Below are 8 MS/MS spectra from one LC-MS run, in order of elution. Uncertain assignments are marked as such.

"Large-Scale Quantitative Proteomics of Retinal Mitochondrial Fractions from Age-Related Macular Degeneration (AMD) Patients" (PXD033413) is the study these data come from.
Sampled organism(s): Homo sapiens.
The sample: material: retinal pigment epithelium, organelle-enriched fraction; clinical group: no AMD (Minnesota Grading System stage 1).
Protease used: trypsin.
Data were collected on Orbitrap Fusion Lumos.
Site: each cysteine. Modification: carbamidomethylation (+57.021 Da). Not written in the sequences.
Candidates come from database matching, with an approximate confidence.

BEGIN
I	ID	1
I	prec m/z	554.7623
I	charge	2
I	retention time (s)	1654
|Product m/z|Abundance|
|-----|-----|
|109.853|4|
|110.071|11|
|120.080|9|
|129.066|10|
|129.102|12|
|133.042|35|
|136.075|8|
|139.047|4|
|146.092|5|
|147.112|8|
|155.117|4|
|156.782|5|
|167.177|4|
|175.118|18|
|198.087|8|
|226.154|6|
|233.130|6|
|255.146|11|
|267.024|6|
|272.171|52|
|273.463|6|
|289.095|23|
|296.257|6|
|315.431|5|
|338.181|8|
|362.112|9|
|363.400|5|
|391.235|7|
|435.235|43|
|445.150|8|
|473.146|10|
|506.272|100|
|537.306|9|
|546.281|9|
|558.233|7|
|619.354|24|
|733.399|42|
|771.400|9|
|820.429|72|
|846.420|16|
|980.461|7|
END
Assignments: 506.27: y4, 820.43: y7, 272.17: y2, 435.24: y3, 733.40: y6, 133.04: imm(C(cam)), 619.35: y5, 289.10: b3, 175.12: y1, 255.15: y2-17, 473.15: b5-17, 129.07: b2, 362.11: internal CSN, 136.08: imm(Y), 980.46: y8
Rank 1: AGCSNIAYPR (confidence 99%)

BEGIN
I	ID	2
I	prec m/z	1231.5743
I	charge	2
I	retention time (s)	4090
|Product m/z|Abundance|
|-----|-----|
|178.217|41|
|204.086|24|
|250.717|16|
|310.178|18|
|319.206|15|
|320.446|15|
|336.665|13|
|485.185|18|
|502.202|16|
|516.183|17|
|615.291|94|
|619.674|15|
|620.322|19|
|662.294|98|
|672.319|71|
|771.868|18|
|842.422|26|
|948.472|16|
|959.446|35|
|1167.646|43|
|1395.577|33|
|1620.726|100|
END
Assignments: 1620.73: y15, 662.29: y6, 615.29: b6, 1395.58: y13, 842.42: b8, 485.19: b5-17, 516.18: internal PSCGN, 502.20: b5
Rank 1: GGNCLLNIPKPDEAYSAPSCGNK (confidence 60%)

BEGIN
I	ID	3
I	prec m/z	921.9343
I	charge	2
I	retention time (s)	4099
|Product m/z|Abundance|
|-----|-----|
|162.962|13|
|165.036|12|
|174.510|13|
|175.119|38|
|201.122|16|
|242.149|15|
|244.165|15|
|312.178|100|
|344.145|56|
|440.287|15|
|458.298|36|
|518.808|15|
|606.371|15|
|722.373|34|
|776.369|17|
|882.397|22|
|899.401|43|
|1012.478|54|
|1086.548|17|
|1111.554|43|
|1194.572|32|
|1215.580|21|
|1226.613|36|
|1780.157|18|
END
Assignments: 312.18: y2, 344.15: b3, 1012.48: y8, 899.40: y7, 1111.55: y9, 175.12: y1, 201.12: a2, 242.15: internal LQ
Rank 1: IDDLQM[+15.9949]VLNQTEDHR (confidence 90%)

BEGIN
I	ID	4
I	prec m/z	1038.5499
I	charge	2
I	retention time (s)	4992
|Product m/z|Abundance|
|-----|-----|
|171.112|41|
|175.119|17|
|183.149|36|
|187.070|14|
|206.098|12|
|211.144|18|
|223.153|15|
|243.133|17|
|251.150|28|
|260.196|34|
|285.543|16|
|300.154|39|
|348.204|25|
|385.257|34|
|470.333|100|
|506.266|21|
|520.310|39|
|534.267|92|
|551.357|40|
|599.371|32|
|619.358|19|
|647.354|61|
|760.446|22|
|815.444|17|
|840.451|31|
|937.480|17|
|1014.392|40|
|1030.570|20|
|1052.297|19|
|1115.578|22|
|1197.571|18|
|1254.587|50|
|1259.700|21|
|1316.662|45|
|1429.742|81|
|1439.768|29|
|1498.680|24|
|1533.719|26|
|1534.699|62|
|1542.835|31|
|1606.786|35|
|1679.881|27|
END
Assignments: 470.33: y4, 534.27: b5, 1429.74: y13, 647.35: b6, 1316.66: y12, 183.15: internal PL-28, 1606.79: b15, 260.20: y2, 599.37: y5, 840.45: y15(2+), 1542.84: y14, 251.15: internal LH, 1679.88: y15, 348.20: internal PLH, 1115.58: y10, 760.45: b7, 506.27: y9-17(2+), 619.36: a6, 211.14: internal PL, 815.44: y7, 223.15: internal LH-28, 187.07: b2
Rank 1: GEPLHIINSSNVTDEPLLK (confidence 99%)

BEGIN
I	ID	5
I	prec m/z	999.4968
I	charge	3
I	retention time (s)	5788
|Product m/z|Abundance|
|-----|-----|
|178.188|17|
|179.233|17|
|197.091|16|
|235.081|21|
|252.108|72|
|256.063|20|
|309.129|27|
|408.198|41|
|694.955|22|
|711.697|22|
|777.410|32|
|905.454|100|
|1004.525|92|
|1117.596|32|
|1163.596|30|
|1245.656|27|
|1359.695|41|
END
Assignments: -
Rank 1: not identified

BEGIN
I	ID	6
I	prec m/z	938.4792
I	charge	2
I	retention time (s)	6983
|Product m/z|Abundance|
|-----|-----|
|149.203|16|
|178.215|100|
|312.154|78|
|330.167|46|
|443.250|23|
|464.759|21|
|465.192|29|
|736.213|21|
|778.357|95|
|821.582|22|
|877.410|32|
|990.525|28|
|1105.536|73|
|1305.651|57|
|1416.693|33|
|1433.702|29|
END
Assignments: 778.36: y7, 312.15: b3-18, 1105.54: y10, 1305.65: y12, 330.17: b3, 1416.69: y13-17, 1433.70: y13, 990.53: y9, 443.25: b4
Rank 1: DTILQTVDLVSQETGEK (confidence 90%)

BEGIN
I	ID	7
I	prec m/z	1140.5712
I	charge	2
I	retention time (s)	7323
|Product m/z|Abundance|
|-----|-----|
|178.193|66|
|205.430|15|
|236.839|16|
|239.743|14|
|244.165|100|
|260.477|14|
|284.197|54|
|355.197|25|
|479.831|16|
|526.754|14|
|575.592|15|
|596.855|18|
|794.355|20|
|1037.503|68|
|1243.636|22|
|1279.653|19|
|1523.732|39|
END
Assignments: 244.17: y2, 1037.50: y8, 284.20: b3, 1523.73: y12, 355.20: y3-18, 1243.64: b11, 794.36: internal PCIFFE, 1279.65: y10
Rank 1: GLLLSCIEDKNPCIFFEPK (confidence 90%)

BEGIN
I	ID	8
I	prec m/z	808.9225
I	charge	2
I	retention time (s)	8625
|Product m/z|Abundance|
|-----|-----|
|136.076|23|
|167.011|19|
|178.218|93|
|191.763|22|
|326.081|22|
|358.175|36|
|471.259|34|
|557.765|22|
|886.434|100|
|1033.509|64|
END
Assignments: 886.43: y7, 1033.51: y8, 358.18: b3, 471.26: b4
Rank 1: [-17.0265]-QVFLIFPHFCLGR (confidence 90%)